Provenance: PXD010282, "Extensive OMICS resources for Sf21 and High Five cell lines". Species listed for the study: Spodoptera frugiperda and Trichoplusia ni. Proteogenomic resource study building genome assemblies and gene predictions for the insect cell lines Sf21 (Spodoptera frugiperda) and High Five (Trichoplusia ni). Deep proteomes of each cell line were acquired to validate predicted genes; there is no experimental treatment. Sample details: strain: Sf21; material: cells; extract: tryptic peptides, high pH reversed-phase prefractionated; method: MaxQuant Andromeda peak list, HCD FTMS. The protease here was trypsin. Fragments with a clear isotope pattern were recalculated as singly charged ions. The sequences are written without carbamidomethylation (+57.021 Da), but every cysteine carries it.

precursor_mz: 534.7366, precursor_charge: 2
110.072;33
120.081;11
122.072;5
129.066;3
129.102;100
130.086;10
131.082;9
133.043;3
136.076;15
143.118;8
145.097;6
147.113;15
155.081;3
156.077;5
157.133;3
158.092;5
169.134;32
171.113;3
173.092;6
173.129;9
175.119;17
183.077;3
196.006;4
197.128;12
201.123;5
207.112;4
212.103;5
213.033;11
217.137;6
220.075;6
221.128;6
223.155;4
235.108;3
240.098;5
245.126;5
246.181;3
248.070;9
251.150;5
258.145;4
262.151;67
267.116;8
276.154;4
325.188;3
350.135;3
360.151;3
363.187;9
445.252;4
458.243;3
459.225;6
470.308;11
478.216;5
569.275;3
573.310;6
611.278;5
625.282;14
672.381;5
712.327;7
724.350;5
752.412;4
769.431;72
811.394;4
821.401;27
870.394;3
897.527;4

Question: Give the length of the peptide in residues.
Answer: Residue count: 9.

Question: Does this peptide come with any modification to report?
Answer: No.

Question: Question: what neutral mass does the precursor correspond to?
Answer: 1067.459 Da, i.e. (m/z − 1.00728) × 2.

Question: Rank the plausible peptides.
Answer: {"SCPVFDSEK": "secure, 99%"}

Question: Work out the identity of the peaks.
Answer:
m/z 147.113: y1
m/z 276.154: y2
m/z 363.187: y3
m/z 478.216: y4
m/z 625.282: y5
m/z 724.350: y6
m/z 821.401: y7
m/z 248.070: b2
m/z 129.102: y1-18
m/z 130.086: y1-17
m/z 258.145: y2-18
m/z 220.075: a2
m/z 120.081: F immonium
m/z 133.043: C(cam) immonium